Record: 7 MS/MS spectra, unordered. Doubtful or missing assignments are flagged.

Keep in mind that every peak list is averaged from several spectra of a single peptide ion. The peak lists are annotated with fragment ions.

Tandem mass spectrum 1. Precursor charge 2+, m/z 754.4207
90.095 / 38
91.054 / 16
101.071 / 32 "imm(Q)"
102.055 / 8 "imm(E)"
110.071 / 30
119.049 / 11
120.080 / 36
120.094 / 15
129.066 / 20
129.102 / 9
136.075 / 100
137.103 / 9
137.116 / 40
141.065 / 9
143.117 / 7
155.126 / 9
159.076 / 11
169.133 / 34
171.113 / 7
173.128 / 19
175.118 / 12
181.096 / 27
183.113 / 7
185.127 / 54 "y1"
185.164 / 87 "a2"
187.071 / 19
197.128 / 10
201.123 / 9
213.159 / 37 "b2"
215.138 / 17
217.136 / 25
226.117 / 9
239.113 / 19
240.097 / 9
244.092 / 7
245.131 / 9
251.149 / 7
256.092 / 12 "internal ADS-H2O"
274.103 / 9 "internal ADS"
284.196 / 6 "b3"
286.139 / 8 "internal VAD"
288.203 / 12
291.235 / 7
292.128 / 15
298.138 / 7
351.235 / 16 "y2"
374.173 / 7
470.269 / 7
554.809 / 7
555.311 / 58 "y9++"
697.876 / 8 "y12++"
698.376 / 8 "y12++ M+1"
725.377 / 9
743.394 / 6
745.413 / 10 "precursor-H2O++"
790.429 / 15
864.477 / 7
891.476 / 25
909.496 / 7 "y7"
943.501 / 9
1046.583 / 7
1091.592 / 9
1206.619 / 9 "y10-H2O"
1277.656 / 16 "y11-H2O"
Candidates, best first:
1. LVADSITSQLER(+10.01)R(+10.01) - confident
Calculated mass: 1506.8269 Da
Explained intensity: 34%
Source protein: Small ribosomal subunit protein uS3 (rpsC, P0A7V3)

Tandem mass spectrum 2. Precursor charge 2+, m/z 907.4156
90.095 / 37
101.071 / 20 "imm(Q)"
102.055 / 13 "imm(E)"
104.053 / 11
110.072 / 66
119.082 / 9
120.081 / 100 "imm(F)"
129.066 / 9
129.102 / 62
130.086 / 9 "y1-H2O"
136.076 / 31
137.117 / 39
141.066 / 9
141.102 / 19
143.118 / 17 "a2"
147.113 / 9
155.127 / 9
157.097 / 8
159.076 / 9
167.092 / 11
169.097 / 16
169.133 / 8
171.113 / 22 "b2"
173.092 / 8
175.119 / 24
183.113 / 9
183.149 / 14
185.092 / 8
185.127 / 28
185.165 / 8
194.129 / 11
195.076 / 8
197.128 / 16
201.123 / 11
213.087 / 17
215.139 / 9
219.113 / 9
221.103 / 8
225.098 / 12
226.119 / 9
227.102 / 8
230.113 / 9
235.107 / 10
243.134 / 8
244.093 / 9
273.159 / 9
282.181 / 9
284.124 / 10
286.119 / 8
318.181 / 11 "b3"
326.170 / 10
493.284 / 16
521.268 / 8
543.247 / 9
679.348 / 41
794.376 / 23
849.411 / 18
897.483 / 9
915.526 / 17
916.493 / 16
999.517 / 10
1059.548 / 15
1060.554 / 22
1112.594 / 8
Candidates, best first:
1. VAFSGGEFQLN(+0.98)ADR(+0.98)DGK(+0.98) - doubtful
2. VAFSGGEFQ(+0.98)LNADR(+0.98)DGK(+0.98) - doubtful
Too few site-determining ions to place the modification firmly.

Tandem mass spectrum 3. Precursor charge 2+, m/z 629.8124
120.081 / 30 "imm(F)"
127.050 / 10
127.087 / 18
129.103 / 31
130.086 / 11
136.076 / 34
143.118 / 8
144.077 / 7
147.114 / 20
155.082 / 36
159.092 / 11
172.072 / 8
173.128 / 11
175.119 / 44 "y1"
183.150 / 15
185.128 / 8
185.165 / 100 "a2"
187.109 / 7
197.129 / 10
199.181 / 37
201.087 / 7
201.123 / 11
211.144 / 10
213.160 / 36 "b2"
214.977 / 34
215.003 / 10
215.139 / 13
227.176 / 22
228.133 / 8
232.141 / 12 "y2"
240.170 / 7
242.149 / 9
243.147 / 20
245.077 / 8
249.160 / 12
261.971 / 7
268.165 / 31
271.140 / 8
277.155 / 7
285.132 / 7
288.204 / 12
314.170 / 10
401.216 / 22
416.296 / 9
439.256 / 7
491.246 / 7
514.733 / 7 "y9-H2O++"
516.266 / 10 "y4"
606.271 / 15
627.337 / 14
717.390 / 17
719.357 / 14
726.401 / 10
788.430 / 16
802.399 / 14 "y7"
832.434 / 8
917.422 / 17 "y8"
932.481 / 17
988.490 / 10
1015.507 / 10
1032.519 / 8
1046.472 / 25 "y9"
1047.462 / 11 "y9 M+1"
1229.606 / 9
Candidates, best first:
1. VLEDGTQFHGR - confident
Calculated mass: 1257.6102 Da
Explained intensity: 30%
Source protein: Carbamoyl phosphate synthase small chain (carA, P0A6F1)

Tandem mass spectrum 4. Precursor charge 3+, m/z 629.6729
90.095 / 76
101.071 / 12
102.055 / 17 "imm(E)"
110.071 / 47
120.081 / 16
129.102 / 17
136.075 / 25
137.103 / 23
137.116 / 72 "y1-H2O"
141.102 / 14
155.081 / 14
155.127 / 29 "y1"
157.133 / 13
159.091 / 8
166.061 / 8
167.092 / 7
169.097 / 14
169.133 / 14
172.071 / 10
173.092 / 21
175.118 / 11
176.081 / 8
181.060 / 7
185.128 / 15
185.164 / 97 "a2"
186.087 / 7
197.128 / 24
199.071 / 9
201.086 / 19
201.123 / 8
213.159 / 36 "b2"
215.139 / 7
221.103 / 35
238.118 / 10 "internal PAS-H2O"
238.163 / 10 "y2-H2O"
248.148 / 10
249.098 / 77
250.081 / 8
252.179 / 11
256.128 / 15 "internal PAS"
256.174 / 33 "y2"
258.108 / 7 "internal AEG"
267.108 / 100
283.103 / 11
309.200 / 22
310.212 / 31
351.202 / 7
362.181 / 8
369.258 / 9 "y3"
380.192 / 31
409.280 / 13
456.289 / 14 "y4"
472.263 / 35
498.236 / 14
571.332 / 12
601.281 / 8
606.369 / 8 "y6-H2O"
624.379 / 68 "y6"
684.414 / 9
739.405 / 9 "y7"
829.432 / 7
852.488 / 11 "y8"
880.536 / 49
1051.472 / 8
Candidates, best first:
1. VLAEGNADEK(+8.01)LDPASLTK(+8.01) - fairly confident
Calculated mass: 1885.9968 Da
Explained intensity: 32%
Source protein: D-alanyl-D-alanine carboxypeptidase DacC (dacC, P08506)

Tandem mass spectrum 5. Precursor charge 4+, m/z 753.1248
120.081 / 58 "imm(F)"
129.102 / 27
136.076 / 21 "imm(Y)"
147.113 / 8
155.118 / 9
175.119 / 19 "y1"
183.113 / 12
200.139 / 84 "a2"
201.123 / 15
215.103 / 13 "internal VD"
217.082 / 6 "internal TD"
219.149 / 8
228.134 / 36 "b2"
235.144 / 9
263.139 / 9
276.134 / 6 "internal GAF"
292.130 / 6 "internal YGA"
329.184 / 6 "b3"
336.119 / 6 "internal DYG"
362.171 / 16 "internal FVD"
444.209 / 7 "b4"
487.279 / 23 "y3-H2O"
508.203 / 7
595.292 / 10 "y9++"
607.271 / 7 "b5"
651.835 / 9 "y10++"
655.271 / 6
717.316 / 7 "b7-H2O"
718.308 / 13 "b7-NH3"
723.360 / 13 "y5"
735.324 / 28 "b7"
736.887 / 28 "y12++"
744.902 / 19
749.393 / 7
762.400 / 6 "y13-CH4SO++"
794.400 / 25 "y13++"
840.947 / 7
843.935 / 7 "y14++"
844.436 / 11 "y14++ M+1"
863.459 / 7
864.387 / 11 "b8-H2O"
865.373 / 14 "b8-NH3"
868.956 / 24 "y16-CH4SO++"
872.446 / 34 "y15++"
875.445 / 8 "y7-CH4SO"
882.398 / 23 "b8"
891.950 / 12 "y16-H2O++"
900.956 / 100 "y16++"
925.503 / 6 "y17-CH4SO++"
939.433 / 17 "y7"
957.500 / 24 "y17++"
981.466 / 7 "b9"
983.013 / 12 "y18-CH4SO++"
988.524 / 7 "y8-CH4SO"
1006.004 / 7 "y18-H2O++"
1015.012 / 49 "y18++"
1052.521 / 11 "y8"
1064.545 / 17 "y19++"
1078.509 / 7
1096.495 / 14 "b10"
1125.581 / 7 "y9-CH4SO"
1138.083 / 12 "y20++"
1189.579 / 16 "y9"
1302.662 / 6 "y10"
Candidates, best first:
1. NLTDYGAFVDLGGVDGLLHITDM(+15.99)AWK(+15.99)R - fairly confident
2. NLTDYGAFVDLGGVDGLLHITDMAW(+15.99)K(+15.99)R - doubtful
Too few site-determining ions to place the modification firmly.
Calculated mass: 3008.4702 Da
Explained intensity: 85%
Source protein: Small ribosomal subunit protein bS1 (rpsA, P0AG67)

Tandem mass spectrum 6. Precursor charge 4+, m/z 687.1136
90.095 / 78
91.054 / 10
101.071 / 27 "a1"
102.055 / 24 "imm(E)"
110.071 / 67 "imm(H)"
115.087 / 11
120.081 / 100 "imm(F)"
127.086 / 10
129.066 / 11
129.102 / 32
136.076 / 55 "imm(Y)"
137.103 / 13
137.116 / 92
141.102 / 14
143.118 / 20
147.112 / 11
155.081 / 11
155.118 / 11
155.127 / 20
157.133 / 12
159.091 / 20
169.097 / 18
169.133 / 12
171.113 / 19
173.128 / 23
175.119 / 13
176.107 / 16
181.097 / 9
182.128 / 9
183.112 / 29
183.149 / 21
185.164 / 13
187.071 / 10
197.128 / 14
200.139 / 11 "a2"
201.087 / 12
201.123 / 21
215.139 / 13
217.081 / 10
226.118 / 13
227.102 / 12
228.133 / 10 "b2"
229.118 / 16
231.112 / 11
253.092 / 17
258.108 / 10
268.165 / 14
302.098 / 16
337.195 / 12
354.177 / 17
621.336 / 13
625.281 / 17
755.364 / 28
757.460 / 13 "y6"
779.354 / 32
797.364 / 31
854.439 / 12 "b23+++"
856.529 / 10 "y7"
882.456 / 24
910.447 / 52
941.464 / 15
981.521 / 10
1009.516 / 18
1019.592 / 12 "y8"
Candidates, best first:
1. QVAAILHDPEASENDK(+8.01)YVALQFLR(+10.01) - tentative

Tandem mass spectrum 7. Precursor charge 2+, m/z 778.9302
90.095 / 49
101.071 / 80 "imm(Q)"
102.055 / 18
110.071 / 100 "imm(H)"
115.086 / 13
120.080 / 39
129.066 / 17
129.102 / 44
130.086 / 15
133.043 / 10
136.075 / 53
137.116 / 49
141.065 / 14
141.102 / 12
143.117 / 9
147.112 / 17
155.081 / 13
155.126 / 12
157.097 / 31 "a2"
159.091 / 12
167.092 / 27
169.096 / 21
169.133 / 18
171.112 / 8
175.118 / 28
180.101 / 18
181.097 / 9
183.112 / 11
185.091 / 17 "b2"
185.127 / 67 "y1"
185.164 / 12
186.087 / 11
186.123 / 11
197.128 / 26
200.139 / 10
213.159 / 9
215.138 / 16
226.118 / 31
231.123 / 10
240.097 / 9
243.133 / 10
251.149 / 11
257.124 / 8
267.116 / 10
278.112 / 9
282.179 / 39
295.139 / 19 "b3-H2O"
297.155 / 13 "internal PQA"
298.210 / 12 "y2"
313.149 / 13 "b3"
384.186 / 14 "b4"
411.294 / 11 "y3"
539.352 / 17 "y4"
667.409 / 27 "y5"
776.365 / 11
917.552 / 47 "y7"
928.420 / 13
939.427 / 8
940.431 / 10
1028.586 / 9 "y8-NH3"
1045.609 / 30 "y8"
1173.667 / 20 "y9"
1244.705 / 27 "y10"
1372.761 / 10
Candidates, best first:
1. SPQAQQHLQQLLR(+10.01) - confident
Calculated mass: 1555.8458 Da
Explained intensity: 40%
Source protein: Iron-sulfur cluster assembly protein SufD (sufD, P77689)

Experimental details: The sample was sourced from Escherichia coli. Fragmentation technique: HCD.